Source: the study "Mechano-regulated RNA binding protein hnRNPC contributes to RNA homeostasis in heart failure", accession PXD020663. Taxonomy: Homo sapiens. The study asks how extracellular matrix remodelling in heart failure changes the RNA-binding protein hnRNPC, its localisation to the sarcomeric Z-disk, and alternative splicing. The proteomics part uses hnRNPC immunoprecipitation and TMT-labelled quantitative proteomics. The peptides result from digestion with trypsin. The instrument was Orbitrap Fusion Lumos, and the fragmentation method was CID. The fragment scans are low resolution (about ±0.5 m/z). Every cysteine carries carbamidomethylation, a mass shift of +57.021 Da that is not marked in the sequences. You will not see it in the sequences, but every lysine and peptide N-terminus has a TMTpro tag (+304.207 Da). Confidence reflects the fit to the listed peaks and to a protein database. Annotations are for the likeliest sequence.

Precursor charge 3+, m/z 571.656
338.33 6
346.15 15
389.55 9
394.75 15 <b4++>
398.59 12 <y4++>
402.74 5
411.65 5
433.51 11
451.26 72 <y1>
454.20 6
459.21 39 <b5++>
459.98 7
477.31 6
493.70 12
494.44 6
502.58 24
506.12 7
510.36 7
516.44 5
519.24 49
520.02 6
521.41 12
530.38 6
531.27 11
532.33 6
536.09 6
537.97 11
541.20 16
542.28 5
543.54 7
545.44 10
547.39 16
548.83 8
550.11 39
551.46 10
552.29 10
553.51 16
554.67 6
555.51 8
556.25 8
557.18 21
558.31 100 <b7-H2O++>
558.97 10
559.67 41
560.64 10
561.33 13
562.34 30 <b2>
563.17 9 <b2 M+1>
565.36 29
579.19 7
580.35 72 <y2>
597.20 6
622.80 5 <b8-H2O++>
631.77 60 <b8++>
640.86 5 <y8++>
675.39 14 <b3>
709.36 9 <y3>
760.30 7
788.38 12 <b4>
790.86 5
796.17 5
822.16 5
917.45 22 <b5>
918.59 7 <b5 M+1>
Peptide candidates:
  QEILESEEK (0.99)
Mods: only the fixed ones
Molecular formula: C62[13C]14H127N13[15N]4O26
Bond coverage: 8 of 8
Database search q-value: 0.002
Source protein: PDZ and LIM domain protein 1 (PDLIM1, O00151)
Precursor neutral mass: 1711.946 Da